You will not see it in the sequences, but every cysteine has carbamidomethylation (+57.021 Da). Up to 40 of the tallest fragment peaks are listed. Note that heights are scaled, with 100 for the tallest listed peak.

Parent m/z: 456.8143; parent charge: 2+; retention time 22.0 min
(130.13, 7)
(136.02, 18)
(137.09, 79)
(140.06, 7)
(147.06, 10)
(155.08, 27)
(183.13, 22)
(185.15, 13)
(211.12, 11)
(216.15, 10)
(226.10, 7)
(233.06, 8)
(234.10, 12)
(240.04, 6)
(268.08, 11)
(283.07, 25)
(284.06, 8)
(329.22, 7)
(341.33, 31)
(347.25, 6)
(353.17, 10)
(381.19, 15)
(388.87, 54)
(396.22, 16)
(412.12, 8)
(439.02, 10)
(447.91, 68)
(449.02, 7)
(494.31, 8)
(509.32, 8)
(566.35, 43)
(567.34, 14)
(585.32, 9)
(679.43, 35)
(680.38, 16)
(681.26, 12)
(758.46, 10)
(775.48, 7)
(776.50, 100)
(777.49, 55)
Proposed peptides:
* K[+8.0142]PIGLIGAK[+8.0142], 99%
Modified residues: a heavy SILAC label on K1 and a heavy SILAC label on K9
Calculated monoisotopic mass: 911.6139 Da
Bonds covered: 8 of 8
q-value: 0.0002
Residues the ladder does not order: none
Fragment annotation: 776.50 -> y8, 137.09 -> y1-H2O, 447.91 -> precursor-H2O 2+, 777.49 -> y8 13C, 388.87 -> y8 2+, 566.35 -> y6, 679.43 -> y7, 155.08 -> y1, 283.07 -> y3, 396.22 -> y4, 680.38 -> y7 13C, 567.34 -> y6 13C, 234.10 -> b2, 758.46 -> b8, 216.15 -> b2-H2O, 509.32 -> y5, 329.22 -> b3-H2O, 226.10 -> y2, 347.25 -> b3

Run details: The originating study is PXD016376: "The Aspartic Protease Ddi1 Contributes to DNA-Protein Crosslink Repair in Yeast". The material is from Saccharomyces cerevisiae. The study asks whether the conserved aspartic protease Ddi1 helps repair DNA-protein crosslinks in budding yeast. Chromatin from yeast lacking WSS1 and DDI1, complemented with either wild-type DDI1 or the protease-dead ddi1-D220A and treated with hydroxyurea, was compared by SILAC proteomics. Enzymatic digestion was performed using trypsin. The mass spectrometer used was Orbitrap Fusion, with HCD as the fragmentation method. Fragment tolerance: 0.5 m/z.